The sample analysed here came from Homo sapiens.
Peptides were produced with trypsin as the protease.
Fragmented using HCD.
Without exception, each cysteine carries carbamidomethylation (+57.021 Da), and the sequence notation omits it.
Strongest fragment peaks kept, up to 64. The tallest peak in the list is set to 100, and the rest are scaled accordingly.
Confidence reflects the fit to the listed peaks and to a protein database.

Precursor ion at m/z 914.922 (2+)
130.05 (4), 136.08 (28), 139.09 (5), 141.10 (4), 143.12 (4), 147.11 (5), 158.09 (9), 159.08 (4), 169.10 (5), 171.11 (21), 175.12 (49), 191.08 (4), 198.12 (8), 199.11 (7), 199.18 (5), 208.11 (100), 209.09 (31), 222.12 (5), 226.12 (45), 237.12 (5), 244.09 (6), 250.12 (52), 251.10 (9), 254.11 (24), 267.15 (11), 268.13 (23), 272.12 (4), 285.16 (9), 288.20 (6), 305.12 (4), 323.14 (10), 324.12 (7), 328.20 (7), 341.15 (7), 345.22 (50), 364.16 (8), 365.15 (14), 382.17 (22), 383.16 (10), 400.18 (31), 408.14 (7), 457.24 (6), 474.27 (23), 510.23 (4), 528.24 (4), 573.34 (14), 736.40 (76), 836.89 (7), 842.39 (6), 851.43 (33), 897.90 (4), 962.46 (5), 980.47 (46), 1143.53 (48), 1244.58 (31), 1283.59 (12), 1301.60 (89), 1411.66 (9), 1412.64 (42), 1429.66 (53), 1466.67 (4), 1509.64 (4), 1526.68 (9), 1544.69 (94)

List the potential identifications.
(ac)-NKDQGTYEDYVEGLR
How sure: 0.99
Next best: nothing close

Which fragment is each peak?
| m/z | ion |
|---|---|
| 175.12 | y1 |
| 288.20 | y2 |
| 345.22 | y3 |
| 474.27 | y4 |
| 573.34 | y5 |
| 736.40 | y6 |
| 851.43 | y7 |
| 980.47 | y8 |
| 1143.53 | y9 |
| 1244.58 | y10 |
| 1301.60 | y11 |
| 1429.66 | y12 |
| 1544.69 | y13 |
| 836.89 | y14^2 |
| 285.16 | b2 |
| 400.18 | b3 |
| 528.24 | b4 |
| 158.09 | y1-NH3 |
| 328.20 | y3-NH3 |
| 457.24 | y4-NH3 |
| 962.46 | y8-H2O |
| 1283.59 | y11-H2O |
| 1411.66 | y12-H2O |
| 1412.64 | y12-NH3 |
| 1526.68 | y13-H2O |
| 267.15 | b2-H2O |
| 268.13 | b2-NH3 |
| 382.17 | b3-H2O |
| 383.16 | b3-NH3 |
| 510.23 | b4-H2O |
| 143.12 | int(GL-CO) |
| 159.08 | int(GT) |
| 171.11 | int(GL) |
| 244.09 | int(DQ) |
| 408.14 | int(YED) |
| 136.08 | immonium Y |

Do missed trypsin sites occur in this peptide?
The chain stayed uncut after K2, which makes 1.

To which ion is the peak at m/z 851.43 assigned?
mz=851.43; ion=y7; description=the last 7 residues (DYVEGLR), charge 1+

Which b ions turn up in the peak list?
b2, b3 and b4.

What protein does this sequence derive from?
Myosin light polypeptide 6 (MYL6, P60660), residues 80 to 94.